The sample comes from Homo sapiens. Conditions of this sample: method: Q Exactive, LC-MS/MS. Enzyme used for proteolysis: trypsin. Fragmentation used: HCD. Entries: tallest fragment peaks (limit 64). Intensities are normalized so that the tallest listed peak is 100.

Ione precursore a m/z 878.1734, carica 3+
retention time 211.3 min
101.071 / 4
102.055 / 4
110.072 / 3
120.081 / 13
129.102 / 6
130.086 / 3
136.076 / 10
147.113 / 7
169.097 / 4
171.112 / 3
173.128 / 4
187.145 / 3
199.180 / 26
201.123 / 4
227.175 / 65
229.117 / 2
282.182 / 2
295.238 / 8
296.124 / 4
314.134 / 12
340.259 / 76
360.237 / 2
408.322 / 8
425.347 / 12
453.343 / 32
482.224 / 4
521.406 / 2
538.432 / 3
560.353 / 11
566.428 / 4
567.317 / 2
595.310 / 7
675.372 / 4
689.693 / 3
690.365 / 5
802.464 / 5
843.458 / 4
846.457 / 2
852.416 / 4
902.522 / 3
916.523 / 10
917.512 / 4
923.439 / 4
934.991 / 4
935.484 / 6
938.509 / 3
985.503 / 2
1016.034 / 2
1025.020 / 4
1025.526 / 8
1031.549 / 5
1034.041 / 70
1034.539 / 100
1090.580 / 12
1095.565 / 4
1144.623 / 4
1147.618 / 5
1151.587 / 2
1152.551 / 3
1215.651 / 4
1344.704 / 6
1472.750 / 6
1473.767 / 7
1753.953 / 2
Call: LLLLIPTDPAIQEALDQLDSLGRK (almost certain, 99%)
Mods: none
Chemical formula: C118H202N30O37
Precursor error: +5.2 ppm
Intensity explained: 82%
Cleavages seen: 17 of 23
Order not shown by the fragments: P9-I11, Q17-L18, S20-L21, G22-R23
Matched peaks: y1 = 147.113; y3 = 360.237; y5 = 560.353; y6 = 675.372; y8 = 916.523; y9 = 1031.549; y10 = 1144.623; y11 = 1215.651; y12 = 1344.704; y13 = 1472.750; y16 = 1753.953; y17 2+ = 934.991; y18 2+ = 985.503; y19 2+ = 1034.041; y20 2+ = 1090.580; b2 = 227.175; b3 = 340.259; b4 = 453.343; b5 = 566.428; y1-H2O = 129.102; y1-NH3 = 130.086; y19-H2O 2+ = 1025.020; y19-NH3 2+ = 1025.526; a2 = 199.180; a4 = 425.347; a5 = 538.432; int. PA = 169.097; int. LG = 171.112; int. SL-CO = 173.128; int. SL = 201.123; int. LD = 229.117; int. PAI = 282.182; int. PTD-H2O = 296.124; int. PTD = 314.134; int. PTDPA = 482.224; int. PTDPAI = 595.310; Q immonium = 101.071; E immonium = 102.055; y19 2+ 13C = 1034.539